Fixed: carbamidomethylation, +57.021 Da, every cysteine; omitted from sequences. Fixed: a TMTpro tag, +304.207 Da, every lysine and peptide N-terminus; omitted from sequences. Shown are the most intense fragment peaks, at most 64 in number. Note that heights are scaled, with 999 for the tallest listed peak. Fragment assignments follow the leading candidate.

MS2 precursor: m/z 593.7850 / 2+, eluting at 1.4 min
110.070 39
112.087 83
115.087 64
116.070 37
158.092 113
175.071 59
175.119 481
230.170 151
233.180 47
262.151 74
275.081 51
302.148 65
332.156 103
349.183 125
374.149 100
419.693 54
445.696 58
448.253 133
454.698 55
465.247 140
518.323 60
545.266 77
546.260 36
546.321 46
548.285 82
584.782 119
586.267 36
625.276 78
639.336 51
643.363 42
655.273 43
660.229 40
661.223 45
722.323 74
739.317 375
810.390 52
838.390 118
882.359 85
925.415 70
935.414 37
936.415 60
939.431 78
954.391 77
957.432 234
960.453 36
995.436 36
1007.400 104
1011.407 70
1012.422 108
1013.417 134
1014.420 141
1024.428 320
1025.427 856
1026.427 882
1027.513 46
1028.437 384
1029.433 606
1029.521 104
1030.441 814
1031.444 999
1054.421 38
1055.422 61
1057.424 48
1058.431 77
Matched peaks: y1 175.119, y2 262.151, y3 349.183, y4 448.253, y6 722.323, b1 465.247, b2 625.276, b3 739.317, b4 838.390, b5 925.415, y1-NH3 158.092, y3-NH3 332.156, y5-NH3 545.266, b6-NH3 995.436, a4 810.390, prec-H2O²⁺ 584.782, int CNV 374.149, imm R-NH3 112.087
Shortlist: {"CCNVSSR": 0.99}
Modified residues: only the fixed ones; Calculated mass: 1185.5555 Da; Precursor error: -0.1 ppm; Explained intensity: 24%; Backbone bonds with an ion: 6 of 6; Residues whose order the peaks leave open: none

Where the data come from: The sample under study is from Homo sapiens. Sample conditions: run type: fraction series; material: spinal cord tissue; extract: high-pH reversed-phase peptide fraction; fraction: 54. The protease used was trypsin. Fragmentation by HCD; spectra measured on Orbitrap Astral.